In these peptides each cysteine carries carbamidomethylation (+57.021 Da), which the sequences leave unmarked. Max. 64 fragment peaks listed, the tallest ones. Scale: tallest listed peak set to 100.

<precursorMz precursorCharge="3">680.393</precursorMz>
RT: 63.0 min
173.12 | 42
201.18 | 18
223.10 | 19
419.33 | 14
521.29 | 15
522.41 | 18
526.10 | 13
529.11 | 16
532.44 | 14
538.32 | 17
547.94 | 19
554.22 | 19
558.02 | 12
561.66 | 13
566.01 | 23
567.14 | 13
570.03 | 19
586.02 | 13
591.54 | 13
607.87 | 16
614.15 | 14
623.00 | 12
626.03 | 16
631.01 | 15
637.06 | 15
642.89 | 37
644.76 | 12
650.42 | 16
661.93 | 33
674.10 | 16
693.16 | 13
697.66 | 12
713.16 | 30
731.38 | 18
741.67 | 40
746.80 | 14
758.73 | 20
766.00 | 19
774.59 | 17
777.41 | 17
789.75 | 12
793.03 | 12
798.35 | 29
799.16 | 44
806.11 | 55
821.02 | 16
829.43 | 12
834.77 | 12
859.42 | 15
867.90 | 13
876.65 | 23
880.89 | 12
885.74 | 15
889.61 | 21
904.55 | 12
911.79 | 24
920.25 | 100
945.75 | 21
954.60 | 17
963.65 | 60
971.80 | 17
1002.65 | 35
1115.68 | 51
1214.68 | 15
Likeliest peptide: TVSGVNGPLVILDQVKFPR [0.99]
Mods: none; Monoisotopic mass: 2038.1575 Da; Matched intensity: 32%; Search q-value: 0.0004; Protein match: Vacuolar proton pump subunit B (ATP6V1B2, A0A6J0V6W8); Observed mass: 2038.157 Da; Order not shown by the fragments: T1-V2, V5-N6, P8-L9, V15-K16, F17-R19
Explained peaks: 173.12 (a2), 201.18 (b2), 419.33 (y3), 566.01 (y15^3), 697.66 (b14^2), 713.16 (y12^2), 741.67 (y13^2), 774.59 (y6), 876.65 (y16^2), 889.61 (y7), 920.25 (y17^2), 1002.65 (y8), 1115.68 (y9), 1214.68 (y10)

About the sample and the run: The sample material stems from Pogona vitticeps. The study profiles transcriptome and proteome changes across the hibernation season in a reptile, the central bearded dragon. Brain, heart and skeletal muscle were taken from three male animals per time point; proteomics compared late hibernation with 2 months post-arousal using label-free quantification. Tissue homogenized in RIPA buffer with protease inhibitors, trypsin digestion, nanoLC C18 60 min gradient, Orbitrap Fusion Lumos positive DDA, HCD with ion-trap MS2, label-free quantification, Mascot search. enzyme=trypsin. Run on Orbitrap Fusion Lumos. Fragments were measured at unit resolution, so match them within 0.5 m/z.